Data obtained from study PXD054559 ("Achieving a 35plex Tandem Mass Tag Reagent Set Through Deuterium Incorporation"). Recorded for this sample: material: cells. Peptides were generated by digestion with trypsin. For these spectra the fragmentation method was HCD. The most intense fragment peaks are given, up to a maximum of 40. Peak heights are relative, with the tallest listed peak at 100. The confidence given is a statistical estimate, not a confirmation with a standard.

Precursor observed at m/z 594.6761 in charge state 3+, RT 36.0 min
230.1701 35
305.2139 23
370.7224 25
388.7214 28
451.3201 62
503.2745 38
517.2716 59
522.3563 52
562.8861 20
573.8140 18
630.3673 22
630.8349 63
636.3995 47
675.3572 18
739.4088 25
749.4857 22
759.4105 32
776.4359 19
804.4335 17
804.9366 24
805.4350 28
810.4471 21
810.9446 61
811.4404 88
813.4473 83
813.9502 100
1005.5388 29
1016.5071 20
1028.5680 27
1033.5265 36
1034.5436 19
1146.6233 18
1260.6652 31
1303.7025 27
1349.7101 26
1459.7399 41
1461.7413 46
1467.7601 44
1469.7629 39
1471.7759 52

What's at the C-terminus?
Lysine (K).

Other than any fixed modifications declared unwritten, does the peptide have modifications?
Yes. Modification(s): a TMTpro tag on the N-terminus and a TMTpro tag on K9.

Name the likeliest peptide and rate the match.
{"[TMTpro]-RWEQELNAK[TMTpro]": "99%"}

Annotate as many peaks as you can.
305.2139	whole tag
388.7214	b3++
451.3201	y1
517.2716	b5++
522.3563	y2
573.8140	b6++
630.3673	b2-NH3
630.8349	b7++
636.3995	y3
749.4857	y4
759.4105	b3-NH3
776.4359	b3
1016.5071	b5-NH3
1146.6233	b6
1260.6652	b7
1303.7025	y8-H2O

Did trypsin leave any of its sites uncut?
The sequence shows 1: after R1.

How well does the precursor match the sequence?
By calculation the m/z is 594.6766, which means an error of -0.9 ppm.

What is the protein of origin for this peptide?
Histone-lysine N-methyltransferase SUV39H1 (SUV39H1, O43463), residues 130 to 138.